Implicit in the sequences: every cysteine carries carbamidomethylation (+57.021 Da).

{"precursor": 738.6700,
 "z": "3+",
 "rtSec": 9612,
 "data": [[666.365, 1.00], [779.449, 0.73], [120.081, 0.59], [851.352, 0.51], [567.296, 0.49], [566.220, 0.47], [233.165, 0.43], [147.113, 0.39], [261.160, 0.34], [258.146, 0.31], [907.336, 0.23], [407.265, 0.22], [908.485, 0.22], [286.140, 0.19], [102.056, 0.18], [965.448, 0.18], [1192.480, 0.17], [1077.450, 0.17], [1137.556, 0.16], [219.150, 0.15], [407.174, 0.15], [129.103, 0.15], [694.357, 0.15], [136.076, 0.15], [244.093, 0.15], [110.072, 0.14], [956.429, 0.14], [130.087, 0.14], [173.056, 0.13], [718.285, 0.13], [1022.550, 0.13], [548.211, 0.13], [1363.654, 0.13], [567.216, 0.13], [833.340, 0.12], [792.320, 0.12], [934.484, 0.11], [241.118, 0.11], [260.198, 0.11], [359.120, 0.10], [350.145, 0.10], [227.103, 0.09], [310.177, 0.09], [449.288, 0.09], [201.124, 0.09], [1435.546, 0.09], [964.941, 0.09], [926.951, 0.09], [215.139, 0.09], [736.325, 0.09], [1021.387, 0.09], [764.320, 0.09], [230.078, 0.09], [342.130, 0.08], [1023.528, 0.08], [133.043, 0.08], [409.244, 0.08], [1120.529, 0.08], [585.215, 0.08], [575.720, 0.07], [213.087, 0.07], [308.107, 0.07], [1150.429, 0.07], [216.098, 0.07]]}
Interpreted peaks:
147.113,y1 +K
260.198,y2 +L
407.265,y3 +F
567.296,y4 +C
666.365,y5 +V
779.449,y6 +I
908.485,y7 +E
1137.556,y9 +DN
1363.654,y11 +PE
964.941,y16++
173.056,b2 +N[+0.9840]G
286.140,b3 +L
736.325,b7
851.352,b8 +D
1077.450,b10 +PE
1192.480,b11 +D
718.285,b13++ +NE
129.103,y1-H2O
130.087,y1-NH3
1120.529,y9-NH3
956.429,y16-NH3++
833.340,b8-H2O
258.146,a3
213.087,int PD
216.098,int NE-CO
227.103,int PE
230.078,int DN
233.165,int FL-CO
244.093,int NE
261.160,int FL
308.107,int CF
342.130,int DPE
350.145,int PDH
359.120,int EDN
407.174,int VCF
566.220,int PDHTD
585.215,int PEDNE
102.056,immonium E
110.072,immonium H
120.081,immonium F
133.043,immonium C(cam)
965.448,y16++ iso1
Top candidate: N[+0.9840]GLPDHTDPEDNEIVCFLK
Certainty: high
Intensity explained: 79%; Backbone bonds with an ion: 13 of 18

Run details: Sample origin: Homo sapiens. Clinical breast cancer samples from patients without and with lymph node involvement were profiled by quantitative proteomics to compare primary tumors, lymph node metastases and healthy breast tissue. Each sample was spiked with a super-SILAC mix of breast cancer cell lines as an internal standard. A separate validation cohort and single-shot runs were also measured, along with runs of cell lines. Sample conditions: material: cell line. Protein cleavage by trypsin. The spectra were recorded with HCD fragmentation.